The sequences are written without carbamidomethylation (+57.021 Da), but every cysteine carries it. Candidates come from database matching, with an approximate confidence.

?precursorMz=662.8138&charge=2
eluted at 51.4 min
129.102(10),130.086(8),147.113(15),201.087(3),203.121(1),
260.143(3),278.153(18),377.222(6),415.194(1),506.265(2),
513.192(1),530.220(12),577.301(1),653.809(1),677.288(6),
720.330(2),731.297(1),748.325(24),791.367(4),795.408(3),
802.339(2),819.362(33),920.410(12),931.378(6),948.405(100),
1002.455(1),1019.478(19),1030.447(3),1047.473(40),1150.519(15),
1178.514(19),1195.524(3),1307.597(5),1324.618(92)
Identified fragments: b8+ = 948.405, prec+ = 1324.618, b9+ = 1047.473, b7+ = 819.362, b6+ = 748.325, b10+ = 1178.514, a9+ = 1019.478, y2+ = 278.153, y1+ = 147.113, a10+ = 1150.519, a8+ = 920.410, b4+ = 530.220, y1-H2O+ = 129.102, y1-NH3+ = 130.086, b5+ = 677.288, y3+ = 377.222, b8-NH3+ = 931.378, a7+ = 791.367, y2-H2O+ = 260.143, y7+ = 795.408, internal-AE = 201.087, b9-NH3+ = 1030.447, y4+ = 506.265, b7-NH3+ = 802.339, a6+ = 720.330, b4-NH3+ = 513.192, b3+ = 415.194, b6-NH3+ = 731.297, y5+ = 577.301, prec-H2O++ = 653.809
Candidate sequences:
1. REEDFAAEVMK	high
Precursor mass error: +0.1 ppm | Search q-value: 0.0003 | Order taken from the database: R1-E3

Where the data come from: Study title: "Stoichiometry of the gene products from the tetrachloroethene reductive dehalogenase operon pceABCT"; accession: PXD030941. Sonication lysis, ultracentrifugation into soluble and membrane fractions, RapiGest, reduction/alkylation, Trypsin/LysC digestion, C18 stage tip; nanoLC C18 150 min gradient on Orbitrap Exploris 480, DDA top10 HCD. Enzymatic digestion was performed using trypsin. For these measurements the instrument was Orbitrap Exploris 480.